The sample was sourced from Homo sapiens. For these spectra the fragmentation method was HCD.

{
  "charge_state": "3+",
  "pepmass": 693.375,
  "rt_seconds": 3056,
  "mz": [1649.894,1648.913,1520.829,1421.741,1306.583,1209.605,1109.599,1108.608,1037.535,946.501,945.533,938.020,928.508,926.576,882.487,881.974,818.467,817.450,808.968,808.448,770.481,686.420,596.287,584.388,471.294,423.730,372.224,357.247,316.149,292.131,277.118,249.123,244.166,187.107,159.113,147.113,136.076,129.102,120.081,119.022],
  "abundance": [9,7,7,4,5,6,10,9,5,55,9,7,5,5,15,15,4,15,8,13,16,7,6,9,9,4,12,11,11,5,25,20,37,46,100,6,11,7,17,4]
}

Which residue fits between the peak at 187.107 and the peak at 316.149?
The difference is 129.042, which corresponds to glutamate (E), residue mass 129.043.

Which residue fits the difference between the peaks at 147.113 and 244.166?
The difference is 97.053, which corresponds to proline (P), residue mass 97.053.

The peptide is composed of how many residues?
Length: 20 residues.

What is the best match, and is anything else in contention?
SVEFYRPGTDGVSVLVGAPK, 0.90

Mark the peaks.
| m/z | ion |
|---|---|
| 120.081 | immonium F |
| 129.102 | y1-H2O |
| 136.076 | immonium Y |
| 147.113 | y1 |
| 159.113 | a2 |
| 187.107 | b2 |
| 244.166 | y2 |
| 249.123 | EF-CO internal |
| 277.118 | EF internal |
| 316.149 | b3 |
| 372.224 | y4 |
| 471.294 | y5 |
| 584.388 | y6 |
| 596.287 | EFYR internal |
| 770.481 | y8 |
| 808.448 | y16(2+) |
| 881.974 | y17(2+) |
| 926.576 | y10 |
| 946.501 | y18(2+) |